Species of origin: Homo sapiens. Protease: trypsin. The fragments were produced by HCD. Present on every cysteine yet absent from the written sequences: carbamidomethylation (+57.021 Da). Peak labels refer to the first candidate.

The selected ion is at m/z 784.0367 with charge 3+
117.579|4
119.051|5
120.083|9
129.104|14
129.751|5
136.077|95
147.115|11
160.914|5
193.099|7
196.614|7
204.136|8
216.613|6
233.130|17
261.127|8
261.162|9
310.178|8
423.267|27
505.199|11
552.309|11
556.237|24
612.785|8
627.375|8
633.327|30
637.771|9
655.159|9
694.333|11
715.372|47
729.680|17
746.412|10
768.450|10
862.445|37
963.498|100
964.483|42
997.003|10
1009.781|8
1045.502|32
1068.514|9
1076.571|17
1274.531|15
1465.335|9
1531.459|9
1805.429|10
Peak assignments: 120.083 [Imm-F] | 129.104 [y1-H2O] | 136.077 [Imm-Y] | 147.115 [y1] | 233.130 [a2] | 261.127 [b2] | 423.267 [y3] | 505.199 [b4] | 552.309 [y4] | 637.771 [b10^2+] | 715.372 [y5] | 862.445 [y6] | 963.498 [y7] | 1045.502 [y16^2+] | 1076.571 [y8] | 1274.531 [b10]
Assignment: YPDEYKGYEEITFYEYLK, 99%
Modifications: none
Molecular formula: C113H152N20O35
Monoisotopic mass: 2349.0729 Da
Matched intensity: 62%
Backbone bonds with an ion: 9 of 17
Protein: Rab proteins geranylgeranyltransferase component A 1 (CHM, P24386)
Residues: 308-325